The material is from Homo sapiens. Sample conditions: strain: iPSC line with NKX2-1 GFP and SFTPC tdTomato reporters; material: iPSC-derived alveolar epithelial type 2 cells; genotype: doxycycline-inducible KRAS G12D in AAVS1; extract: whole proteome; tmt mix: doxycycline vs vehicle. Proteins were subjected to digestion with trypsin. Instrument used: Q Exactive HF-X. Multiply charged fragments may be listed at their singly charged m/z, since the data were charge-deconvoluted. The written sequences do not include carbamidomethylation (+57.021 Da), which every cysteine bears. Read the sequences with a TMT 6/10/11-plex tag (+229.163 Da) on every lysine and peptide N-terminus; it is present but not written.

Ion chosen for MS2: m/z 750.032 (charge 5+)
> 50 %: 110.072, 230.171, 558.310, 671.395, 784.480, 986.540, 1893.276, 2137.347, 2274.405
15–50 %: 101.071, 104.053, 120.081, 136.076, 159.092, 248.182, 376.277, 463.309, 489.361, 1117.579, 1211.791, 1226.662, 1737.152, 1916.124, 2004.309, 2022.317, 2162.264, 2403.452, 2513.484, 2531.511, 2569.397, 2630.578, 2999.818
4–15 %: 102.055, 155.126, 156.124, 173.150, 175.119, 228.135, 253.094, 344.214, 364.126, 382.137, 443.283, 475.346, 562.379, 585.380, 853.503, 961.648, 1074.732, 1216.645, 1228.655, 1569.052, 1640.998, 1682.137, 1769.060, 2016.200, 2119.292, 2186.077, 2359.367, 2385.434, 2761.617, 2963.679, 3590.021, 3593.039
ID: NVDLLSDMVQEHDEPILKHLKDIK (very high, 99%)
Modifications: only the fixed ones | Formula: C156[13C]16H285N37[15N]4O48S | Explained intensity: 51% | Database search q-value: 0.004 | Source protein: Nucleosome assembly protein 1-like 1 (NAP1L1, P55209) | Observed mass: 3745.124 Da
Labelled peaks: 101.07 immonium Q | 102.06 immonium E | 104.05 immonium M | 110.07 immonium H | 228.14 int. VQ | 230.17 whole tag | 253.09 int. HD | 344.21 b1 | 364.13 int. EHD-H2O | 376.28 y1 | 382.14 int. EHD | 443.28 b2 | 489.36 y2 | 558.31 b3 | 671.40 b4 | 784.48 b5 | 853.50 b6-H2O | 961.65 y4 | 986.54 b7 | 1074.73 y5 | 1117.58 b8 | 1211.79 y6 | 1216.65 b9 | 1569.05 y7 | 1682.14 y8 | 2385.43 y14-NH3 | 2513.48 y15-NH3